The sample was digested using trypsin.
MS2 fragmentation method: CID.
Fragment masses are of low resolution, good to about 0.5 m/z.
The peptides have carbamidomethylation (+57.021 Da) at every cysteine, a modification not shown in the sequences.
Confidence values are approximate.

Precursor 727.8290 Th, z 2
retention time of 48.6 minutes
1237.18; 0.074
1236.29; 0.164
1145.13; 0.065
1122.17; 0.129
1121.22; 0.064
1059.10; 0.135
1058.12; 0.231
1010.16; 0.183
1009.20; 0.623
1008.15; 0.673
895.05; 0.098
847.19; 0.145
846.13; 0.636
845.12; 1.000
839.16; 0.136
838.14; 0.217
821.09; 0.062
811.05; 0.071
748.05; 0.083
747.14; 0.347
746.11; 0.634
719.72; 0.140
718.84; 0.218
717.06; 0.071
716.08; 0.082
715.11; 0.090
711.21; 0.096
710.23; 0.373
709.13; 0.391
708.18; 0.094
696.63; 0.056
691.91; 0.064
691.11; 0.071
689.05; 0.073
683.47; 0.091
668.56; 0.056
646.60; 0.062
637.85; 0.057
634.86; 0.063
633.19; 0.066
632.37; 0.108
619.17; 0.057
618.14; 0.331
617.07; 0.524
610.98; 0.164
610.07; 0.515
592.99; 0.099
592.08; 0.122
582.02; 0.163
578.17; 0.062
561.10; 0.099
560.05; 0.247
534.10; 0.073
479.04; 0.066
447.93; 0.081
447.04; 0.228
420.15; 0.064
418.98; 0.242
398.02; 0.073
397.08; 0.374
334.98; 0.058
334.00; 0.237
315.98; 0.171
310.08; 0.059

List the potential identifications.
* MSDLYVEGYSYK, probability 0.99

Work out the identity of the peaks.
310.08  y(2)
397.08  y(3)
560.05  y(4)
617.07  y(5)
746.11  y(6)
845.12  y(7)
1008.15  y(8)
1121.22  y(9)
1236.29  y(10)
334.00  b(3)
447.04  b(4)
610.07  b(5)
709.13  b(6)
838.14  b(7)
895.05  b(8)
1058.12  b(9)
1145.13  b(10)
315.98  b(3)-H2O
592.08  b(5)-H2O
691.11  b(6)-H2O
418.98  a(4)
582.02  a(5)
718.84  precursor-H2O(2+)
398.02  y(3) M+1
447.93  b(4) M+1
561.10  y(4) M+1
610.98  b(5) M+1
747.14  y(6) M+1
839.16  b(7) M+1
846.13  y(7) M+1
1059.10  b(9) M+1
1237.18  y(10) M+1

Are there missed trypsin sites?
No missed cleavages.

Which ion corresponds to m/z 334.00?
The peak at m/z 334.00 belongs to b(3), i.e. the first 3 residues (MSD), charge 1+.

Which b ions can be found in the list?
b3, b4, b5, b6, b7, b8, b9 and b10.